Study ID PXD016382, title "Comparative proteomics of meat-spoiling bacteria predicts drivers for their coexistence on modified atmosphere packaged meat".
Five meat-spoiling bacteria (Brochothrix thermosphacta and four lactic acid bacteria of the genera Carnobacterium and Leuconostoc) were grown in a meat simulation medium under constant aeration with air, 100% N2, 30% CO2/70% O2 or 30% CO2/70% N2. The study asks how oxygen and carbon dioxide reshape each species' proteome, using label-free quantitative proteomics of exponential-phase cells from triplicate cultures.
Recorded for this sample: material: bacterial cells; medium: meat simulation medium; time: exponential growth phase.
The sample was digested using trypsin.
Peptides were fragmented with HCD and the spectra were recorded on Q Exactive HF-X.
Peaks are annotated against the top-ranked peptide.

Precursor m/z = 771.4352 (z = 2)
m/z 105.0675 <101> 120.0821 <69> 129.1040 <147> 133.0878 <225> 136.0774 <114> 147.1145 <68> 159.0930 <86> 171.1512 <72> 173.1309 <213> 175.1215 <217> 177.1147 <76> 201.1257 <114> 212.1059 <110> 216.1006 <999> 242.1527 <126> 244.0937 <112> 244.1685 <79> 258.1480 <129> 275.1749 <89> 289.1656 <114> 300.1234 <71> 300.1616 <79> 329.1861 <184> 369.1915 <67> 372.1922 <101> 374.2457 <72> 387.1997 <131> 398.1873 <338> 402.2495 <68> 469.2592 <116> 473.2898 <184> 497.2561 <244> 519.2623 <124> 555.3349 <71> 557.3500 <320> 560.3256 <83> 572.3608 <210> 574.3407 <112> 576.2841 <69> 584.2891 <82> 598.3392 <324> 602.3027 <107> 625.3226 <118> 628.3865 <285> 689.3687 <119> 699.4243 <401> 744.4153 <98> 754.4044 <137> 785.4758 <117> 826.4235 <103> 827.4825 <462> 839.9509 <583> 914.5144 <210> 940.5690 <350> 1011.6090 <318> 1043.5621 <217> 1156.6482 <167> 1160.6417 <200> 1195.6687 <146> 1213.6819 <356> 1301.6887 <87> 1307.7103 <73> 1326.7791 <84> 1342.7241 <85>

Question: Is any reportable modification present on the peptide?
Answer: Yes: oxidation on W4.

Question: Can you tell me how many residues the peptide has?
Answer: The peptide has 14 residues.

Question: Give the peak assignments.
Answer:
175.1215: y1 +R
557.3500: y5
628.3865: y6 +A
699.4243: y7 +A
827.4825: y8 +Q
940.5690: y9 +L
1011.6090: y10 +A
1213.6819: y11 +W(ox)
1326.7791: y12 +I
216.1006: b2 +SQ
329.1861: b3 +I
602.3027: b5 +W(ox)A
1195.6687: y11-H2O
598.3392: y11-H2O++
584.2891: b5-H2O
826.4235: b7-NH3
242.1527: int(QI)
159.0930: imm. W

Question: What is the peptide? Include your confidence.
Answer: SQIW(ox)ALQAAPTALR (0.90)